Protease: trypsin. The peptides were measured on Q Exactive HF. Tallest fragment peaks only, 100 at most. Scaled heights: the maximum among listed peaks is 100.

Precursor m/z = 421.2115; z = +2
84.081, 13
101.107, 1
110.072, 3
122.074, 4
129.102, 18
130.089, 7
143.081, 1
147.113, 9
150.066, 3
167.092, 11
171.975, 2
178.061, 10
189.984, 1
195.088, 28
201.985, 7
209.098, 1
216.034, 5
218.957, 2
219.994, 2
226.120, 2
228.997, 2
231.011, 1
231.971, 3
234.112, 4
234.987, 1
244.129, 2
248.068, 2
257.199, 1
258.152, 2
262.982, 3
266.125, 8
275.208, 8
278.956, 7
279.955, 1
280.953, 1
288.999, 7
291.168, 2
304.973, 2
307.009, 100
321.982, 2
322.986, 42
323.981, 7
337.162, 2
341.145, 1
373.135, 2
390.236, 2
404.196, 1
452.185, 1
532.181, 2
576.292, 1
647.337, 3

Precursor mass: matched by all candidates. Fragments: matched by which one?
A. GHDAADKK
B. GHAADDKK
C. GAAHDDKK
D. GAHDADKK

The peptide is GHAADDKK (B). The b and y ions that match come to 6 for A, 9 for B, 5 for C and 6 for D.

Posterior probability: 0.99
Ion assignments:
- 195.088: b2
- 129.102: y1-H2O
- 84.081: immonium K-NH3
- 167.092: a2
- 147.113: y1
- 266.125: b3
- 275.208: y2
- 110.072: immonium H
- 647.337: y6
- 390.236: y3
- 244.129: y4-H2O^2
- 337.162: b4
- 373.135: int(AADD)
- 257.199: y2-H2O
- 101.107: immonium K
- 576.292: y5
- 452.185: b5